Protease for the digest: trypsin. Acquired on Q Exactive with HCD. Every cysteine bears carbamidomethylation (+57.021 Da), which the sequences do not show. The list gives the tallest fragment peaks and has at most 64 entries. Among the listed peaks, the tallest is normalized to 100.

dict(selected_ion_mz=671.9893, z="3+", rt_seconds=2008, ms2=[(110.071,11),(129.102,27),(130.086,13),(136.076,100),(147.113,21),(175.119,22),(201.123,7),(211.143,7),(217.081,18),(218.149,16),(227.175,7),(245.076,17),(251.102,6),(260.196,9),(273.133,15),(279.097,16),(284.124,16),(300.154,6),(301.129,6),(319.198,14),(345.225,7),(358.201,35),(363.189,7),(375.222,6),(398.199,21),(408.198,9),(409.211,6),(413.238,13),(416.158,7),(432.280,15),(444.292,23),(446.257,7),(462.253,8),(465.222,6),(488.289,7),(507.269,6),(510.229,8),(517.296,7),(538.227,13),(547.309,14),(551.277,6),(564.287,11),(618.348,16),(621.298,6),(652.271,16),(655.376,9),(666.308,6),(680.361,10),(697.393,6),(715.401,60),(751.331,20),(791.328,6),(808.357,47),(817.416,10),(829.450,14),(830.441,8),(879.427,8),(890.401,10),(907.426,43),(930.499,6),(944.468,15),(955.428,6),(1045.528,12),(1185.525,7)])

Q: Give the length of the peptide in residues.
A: 19 residues in total.

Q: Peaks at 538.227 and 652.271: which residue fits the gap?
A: The difference is 114.044, which corresponds to asparagine (N), residue mass 114.043.

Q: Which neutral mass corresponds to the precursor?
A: 2012.946 Da; that is (m/z − 1.00728) times 3.

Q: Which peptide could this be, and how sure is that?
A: DEVGHNVGVYDNPADLTAK
Confidence: 0.99

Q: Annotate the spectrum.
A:
  110.07 immonium H
  129.10 y1-H2O
  130.09 y1-NH3
  136.08 immonium Y
  147.11 y1
  201.12 y2-NH3
  217.08 a2
  218.15 y2
  245.08 b2
  251.10 internal YD-CO
  279.10 internal YD
  284.12 internal PAD
  300.15 internal ADL
  319.20 y3
  358.20 y7(2+)
  408.20 internal VGHN
  432.28 y4
  510.23 a5
  538.23 b5
  547.31 y5
  618.35 y6
  652.27 b6
  666.31 precursor-NH3(3+)
  697.39 y7-H2O
  715.40 y7
  751.33 b7
  791.33 b8-NH3
  808.36 b8
  829.45 y8
  879.43 a9
  890.40 b9-NH3
  907.43 b9
  944.47 y9
  1185.53 b11

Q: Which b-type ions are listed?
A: b2, b5, b6, b7, b8, b9 and b11.